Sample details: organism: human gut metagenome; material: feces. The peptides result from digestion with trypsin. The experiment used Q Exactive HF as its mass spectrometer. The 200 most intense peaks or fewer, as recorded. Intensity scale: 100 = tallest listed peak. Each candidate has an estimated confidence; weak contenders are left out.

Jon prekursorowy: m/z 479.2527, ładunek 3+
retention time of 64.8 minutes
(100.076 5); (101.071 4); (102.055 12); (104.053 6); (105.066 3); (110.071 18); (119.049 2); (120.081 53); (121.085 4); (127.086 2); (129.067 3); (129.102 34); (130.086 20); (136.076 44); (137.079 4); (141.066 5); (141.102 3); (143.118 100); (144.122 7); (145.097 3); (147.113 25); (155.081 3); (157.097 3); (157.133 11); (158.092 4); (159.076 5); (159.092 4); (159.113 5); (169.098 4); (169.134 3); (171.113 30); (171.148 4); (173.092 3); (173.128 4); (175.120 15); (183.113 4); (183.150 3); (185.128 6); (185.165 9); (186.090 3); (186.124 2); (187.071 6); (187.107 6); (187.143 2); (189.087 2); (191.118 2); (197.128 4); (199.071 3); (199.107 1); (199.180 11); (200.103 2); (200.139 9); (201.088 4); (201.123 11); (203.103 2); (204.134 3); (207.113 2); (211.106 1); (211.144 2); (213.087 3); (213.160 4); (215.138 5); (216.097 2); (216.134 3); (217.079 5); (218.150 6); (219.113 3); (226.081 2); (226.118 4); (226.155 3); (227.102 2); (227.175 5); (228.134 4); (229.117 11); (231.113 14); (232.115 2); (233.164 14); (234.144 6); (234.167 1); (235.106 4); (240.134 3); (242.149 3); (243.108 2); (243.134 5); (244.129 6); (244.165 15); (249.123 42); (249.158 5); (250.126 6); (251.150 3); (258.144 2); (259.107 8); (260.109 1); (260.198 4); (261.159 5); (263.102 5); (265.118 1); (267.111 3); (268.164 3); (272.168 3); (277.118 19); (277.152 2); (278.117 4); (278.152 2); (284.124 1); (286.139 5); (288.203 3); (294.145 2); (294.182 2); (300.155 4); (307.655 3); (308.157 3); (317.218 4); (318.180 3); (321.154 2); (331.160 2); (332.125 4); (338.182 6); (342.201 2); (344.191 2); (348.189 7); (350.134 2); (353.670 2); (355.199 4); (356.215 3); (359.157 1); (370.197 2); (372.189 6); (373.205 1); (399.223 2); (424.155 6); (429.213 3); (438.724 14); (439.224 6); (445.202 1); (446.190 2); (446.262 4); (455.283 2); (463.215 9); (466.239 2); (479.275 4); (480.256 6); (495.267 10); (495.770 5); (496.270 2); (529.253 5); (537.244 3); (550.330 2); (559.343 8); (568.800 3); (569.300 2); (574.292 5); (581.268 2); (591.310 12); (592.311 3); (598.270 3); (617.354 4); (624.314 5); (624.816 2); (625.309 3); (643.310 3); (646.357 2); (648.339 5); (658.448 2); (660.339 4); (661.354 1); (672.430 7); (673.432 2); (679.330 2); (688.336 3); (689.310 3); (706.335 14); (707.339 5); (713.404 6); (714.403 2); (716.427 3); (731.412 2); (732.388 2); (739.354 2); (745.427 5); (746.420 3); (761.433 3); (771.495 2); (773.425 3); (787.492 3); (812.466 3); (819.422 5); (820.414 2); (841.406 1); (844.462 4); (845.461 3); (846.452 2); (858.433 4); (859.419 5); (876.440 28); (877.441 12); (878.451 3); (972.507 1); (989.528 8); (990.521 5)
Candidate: AVEFLGLDKDNSK
Confidence: 99%
Other candidates: none close
Elemental formula: C63H102N16O22
Calculated monoisotopic mass: 1434.7355 Da
Mass error: +0.6 ppm
Explained intensity: 41%
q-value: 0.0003
Measured neutral mass: 1434.736 Da
Order not shown by the fragments: A1-V2
Fragment ions:
ion	m/z
Imm-E	102.055
Imm-F	120.081
Imm-F 13C	121.085
y1-18	129.102
y1-17	130.086
a2	143.118
a2 13C	144.122
y1	147.113
b2	171.113
y2-18	216.134
y2	234.144
internal-GLD	286.139
b3	300.155
internal-FLG	318.180
y3-17	331.160
y3	348.189
y6(2+)	353.670
internal-DKD	359.157
internal-LGLD	399.223
b4-18	429.213
y8(2+)	438.724
y8(2+) 13C	439.224
y4-18	445.202
y4-17	446.190
y4	463.215
y9(2+)	495.267
y9(2+) 13C	495.770
y9(2+) 13C2	496.270
y10(2+)	568.800
y10(2+) 13C	569.300
y5	591.310
y5 13C	592.311
y11-18(2+)	624.314
y11-18(2+) 13C	624.816
y6-17	689.310
y6	706.335
y6 13C	707.339
y7	819.422
y8-18	858.433
y8-17	859.419
y8	876.440
y8 13C	877.441
y8 13C2	878.451
y9-17	972.507
y9	989.528